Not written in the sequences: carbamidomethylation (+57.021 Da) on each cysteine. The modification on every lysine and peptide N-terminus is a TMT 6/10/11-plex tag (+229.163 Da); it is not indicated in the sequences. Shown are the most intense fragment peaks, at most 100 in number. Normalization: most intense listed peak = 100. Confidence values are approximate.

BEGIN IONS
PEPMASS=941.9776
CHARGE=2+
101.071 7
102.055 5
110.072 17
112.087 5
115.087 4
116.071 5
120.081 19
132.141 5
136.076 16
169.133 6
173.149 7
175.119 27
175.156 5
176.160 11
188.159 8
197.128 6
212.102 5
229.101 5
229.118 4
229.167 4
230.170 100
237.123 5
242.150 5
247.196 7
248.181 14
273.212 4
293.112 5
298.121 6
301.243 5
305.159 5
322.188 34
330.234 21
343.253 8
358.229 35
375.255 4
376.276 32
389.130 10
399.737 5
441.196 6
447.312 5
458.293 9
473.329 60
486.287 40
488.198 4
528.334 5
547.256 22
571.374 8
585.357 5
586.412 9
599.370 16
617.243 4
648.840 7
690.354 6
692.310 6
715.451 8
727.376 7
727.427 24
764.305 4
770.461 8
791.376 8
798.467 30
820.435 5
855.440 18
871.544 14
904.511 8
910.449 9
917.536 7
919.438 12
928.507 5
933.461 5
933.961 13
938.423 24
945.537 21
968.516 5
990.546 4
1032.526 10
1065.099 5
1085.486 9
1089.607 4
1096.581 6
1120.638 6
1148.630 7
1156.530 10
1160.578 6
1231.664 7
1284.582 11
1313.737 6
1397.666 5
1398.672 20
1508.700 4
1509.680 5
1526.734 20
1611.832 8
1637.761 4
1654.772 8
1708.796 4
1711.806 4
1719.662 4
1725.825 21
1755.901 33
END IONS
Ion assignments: 101.071 [Imm-Q]; 102.055 [Imm-E]; 112.087 [Imm-R-NH3]; 120.081 [Imm-F]; 175.119 [y1]; 230.170 [tag ion]; 305.159 [y2-NH3]; 322.188 [y2]; 330.234 [a1]; 358.229 [b1]; 389.130 [internal PMC]; 458.293 [a2]; 486.287 [b2]; 488.198 [internal PMCV]; 571.374 [a3]; 599.370 [b3]; 617.243 [internal PMCVE]; 692.310 [y5-H2O]; 727.427 [b4]; 764.305 [internal PMCVEF]; 798.467 [b5]; 917.536 [a6]; 928.507 [b6-NH3]; 933.461 [parent-NH3²⁺]; 938.423 [y7]; 945.537 [b6]; 1085.486 [y8]; 1156.530 [y9]; 1284.582 [y10]; 1397.666 [y11]; 1508.700 [y12-NH3]
Rank 1: QQLQAFPMCVEFR, high
Mods: only the fixed ones
Theoretical neutral mass: 1881.9433 Da
Mass error: -1.4 ppm
Matched intensity: 45%
Backbone bonds with an ion: 8 of 12
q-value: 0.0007
Neutral mass: 1881.941 Da
Residues whose order the peaks leave open: P7-E11

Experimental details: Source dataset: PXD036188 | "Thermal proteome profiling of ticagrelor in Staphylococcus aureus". Sample origin: Staphylococcus aureus. Conditions of this sample: tmt mix: ticagrelor doses and temperatures (2D thermal proteome profiling). Digestion protease: trypsin. Recorded on Q Exactive.